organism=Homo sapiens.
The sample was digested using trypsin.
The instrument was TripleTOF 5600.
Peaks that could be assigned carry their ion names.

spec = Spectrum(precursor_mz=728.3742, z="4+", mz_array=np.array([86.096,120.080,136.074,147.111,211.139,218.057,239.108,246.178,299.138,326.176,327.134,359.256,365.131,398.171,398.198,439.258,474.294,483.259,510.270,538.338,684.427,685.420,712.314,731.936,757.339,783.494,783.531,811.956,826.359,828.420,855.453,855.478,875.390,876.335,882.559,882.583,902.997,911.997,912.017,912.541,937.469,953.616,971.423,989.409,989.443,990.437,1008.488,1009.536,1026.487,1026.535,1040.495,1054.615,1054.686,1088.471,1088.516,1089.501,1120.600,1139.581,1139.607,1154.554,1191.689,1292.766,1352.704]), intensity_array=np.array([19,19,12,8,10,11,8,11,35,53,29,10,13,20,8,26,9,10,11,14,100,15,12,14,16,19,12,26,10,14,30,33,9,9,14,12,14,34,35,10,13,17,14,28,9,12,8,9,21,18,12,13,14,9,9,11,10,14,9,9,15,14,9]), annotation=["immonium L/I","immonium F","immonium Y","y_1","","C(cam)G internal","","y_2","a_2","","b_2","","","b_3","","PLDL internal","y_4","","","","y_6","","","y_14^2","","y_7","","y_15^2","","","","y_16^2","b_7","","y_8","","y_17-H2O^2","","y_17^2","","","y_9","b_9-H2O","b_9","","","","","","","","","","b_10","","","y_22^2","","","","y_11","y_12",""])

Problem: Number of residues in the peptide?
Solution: 27 residues in total.

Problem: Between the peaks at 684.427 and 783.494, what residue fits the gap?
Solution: It works out to 99.067, which fits valine (V) (residue mass 99.068).

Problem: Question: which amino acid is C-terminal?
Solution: Lysine (K)

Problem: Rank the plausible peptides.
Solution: YYALC(cam)GFGGVLSC(cam)GLTHTAVVPLDLVK
Confidence: 0.99
Lower-ranked matches: none close

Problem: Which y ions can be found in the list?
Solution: y1, y2, y4, y6, y7, y8, y9, y11, y12, y14, y15, y16, y17 and y22.

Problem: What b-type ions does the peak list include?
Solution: b2, b3, b7, b9 and b10.

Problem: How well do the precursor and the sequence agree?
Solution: Taking 728.3778 as the calculated m/z, the error equals -4.9 ppm.

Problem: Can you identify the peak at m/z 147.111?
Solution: m/z 147.111 is labelled y_1, which refers to the last residue (K), charge 1+.